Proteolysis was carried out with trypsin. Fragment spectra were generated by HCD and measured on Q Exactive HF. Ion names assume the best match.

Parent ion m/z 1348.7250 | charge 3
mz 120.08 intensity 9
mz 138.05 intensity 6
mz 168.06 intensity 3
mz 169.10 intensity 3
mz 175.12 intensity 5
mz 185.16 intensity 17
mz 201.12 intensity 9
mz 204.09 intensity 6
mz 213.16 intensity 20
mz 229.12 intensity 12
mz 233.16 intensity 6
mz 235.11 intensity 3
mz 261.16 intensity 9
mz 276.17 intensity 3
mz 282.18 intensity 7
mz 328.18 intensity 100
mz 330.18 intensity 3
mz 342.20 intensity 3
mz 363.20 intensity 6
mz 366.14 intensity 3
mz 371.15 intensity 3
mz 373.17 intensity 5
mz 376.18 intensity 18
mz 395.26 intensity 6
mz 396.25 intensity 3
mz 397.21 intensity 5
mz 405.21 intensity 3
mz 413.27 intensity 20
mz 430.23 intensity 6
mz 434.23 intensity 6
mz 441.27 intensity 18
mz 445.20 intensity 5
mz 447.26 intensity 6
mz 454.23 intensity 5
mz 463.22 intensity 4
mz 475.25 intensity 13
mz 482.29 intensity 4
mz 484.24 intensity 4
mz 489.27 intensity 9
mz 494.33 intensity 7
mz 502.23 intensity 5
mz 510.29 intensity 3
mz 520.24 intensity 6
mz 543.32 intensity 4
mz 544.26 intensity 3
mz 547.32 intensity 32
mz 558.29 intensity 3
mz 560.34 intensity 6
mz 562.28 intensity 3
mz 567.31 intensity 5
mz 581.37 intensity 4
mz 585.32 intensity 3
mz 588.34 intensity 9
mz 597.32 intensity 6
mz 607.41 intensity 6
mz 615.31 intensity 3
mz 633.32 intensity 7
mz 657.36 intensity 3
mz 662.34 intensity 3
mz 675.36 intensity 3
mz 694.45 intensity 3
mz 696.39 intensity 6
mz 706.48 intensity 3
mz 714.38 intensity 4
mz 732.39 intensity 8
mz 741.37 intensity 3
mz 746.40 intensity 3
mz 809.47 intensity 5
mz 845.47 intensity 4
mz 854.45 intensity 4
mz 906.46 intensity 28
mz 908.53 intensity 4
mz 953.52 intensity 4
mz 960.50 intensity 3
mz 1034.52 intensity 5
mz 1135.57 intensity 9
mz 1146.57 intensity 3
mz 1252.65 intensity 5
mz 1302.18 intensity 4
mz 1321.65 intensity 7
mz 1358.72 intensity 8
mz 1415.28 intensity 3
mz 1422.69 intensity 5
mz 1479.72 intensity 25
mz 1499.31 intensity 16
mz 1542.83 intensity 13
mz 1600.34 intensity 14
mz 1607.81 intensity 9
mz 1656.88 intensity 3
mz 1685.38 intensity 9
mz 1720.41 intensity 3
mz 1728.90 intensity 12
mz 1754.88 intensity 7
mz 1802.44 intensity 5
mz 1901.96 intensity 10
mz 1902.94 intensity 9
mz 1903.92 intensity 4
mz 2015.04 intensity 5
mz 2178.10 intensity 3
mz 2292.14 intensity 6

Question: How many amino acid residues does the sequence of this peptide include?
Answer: 36 residues in total.

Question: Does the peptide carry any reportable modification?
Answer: No reportable modification.

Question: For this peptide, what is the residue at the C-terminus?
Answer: R, arginine.

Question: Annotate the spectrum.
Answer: y1 175.12, y2 276.17, y3 363.20, y4 434.23, y5 547.32, y6 662.34, y7(2+) 405.21, y8 906.46, y9 1034.52, y10 1135.57, y11 1321.65, y12 1422.69, y13 1479.72, y14 1607.81, y15 1754.88, y16 1901.96, y17 2015.04, y18 2178.10, y19 2292.14, y19(2+) 1146.57, y21(2+) 1252.65, y22(2+) 1302.18, y23(2+) 1358.72, y24(2+) 1415.28, y26(2+) 1499.31, y27(2+) 1542.83, y28(2+) 1600.34, y29(2+) 1656.88, y30(2+) 1685.38, y31(2+) 1728.90, y32(2+) 1802.44, b2 213.16, b3 328.18, b4 441.27, b5 588.34, b6 675.36, b7 732.39, b8 845.47, b9 960.50, y31-17(2+) 1720.41, b6-18 657.36, b7-18 714.38, a2 185.16, a4 413.27, a5 560.34, internal PA 169.10, internal DL-28 201.12, internal DL 229.12, internal LF-28 233.16, internal FS 235.11, internal LF 261.16, internal PAI 282.18, internal DSPA 371.15, internal SGLD 373.17, internal DLF 376.18, internal PAIL 395.26, internal DLFS 463.22, internal VDLF 475.25, internal PAILV 494.33, internal PAILVL 607.41, F immonium 120.08

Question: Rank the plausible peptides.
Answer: IVDLFSGLDSPAILVLVNYIFFKGTWTQPFDLASTR, 0.99

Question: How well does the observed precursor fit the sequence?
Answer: Computed m/z 1348.7222, giving +2.1 ppm error.

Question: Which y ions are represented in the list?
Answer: y1, y2, y3, y4, y5, y6, y7, y8, y9, y10, y11, y12, y13, y14, y15, y16, y17, y18, y19, y21, y22, y23, y24, y26, y27, y28, y29, y30, y31 and y32.

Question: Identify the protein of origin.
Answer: Corticosteroid-binding globulin (SERPINA6, P08185), residues 182 to 217.